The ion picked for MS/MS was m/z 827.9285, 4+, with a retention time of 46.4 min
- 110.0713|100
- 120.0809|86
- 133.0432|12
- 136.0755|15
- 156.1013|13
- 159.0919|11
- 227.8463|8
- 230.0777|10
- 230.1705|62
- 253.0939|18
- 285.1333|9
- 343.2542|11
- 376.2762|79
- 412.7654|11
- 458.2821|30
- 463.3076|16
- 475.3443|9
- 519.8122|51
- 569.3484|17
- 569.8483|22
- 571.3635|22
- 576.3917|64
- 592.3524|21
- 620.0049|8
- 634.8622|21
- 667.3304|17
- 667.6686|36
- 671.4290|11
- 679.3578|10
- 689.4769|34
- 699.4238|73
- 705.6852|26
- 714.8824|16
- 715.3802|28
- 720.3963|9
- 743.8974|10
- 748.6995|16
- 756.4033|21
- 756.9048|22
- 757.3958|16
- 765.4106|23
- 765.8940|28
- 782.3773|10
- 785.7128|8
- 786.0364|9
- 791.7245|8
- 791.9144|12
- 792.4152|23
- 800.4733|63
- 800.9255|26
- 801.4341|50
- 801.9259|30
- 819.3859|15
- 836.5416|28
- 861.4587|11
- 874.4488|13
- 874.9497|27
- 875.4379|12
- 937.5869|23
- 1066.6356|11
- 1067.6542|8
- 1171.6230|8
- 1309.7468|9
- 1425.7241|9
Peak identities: 376.2762 = y1+ +K[TMT6plex], 576.3917 = y2+ +K[Lactyl], 689.4769 = y3+ +L, 836.5416 = y4+ +F, 937.5869 = y5+ +T, 1066.6356 = y6+ +E, 343.2542 = b1+ +[TMT6plex]-L, 412.7654 = b5++, 519.8122 = b7++ +VD, 569.3484 = b8++ +V, 634.8622 = b9++ +M, 714.8824 = b10++ +C[Carbamidomethyl], 765.4106 = b11++ +T, 800.9255 = b12++ +A, 874.4488 = b13++ +F, 667.3304 = b15+++ +HD, 756.4033 = b11-H2O++, 756.9048 = b11-NH3++, 791.9144 = b12-H2O++, 792.4152 = b12-NH3++, 230.0777 = internal-DN, 253.0939 = internal-HD, 285.1333 = internal-FH, 110.0713 = Imm-H, 120.0809 = Imm-F, 133.0432 = Imm-C(cam), 230.1705 = intact tag, 569.8483 = b8++ isotope, 667.6686 = b15+++ isotope, 715.3802 = b10++ isotope, 874.9497 = b13++ isotope
Proposed sequence: [TMT6plex]-LVRPEVDVMC[Carbamidomethyl]TAFHDNEETFLK[Lactyl]K[TMT6plex], 0.75
Neutral mass: 3307.685 Da

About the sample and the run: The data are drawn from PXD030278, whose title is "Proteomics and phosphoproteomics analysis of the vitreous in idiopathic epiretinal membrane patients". Species: Homo sapiens. The sample: material: vitreous humor. Digestion of the proteins employed trypsin. For these measurements the instrument was Orbitrap Exploris 480 and fragmentation was done by HCD.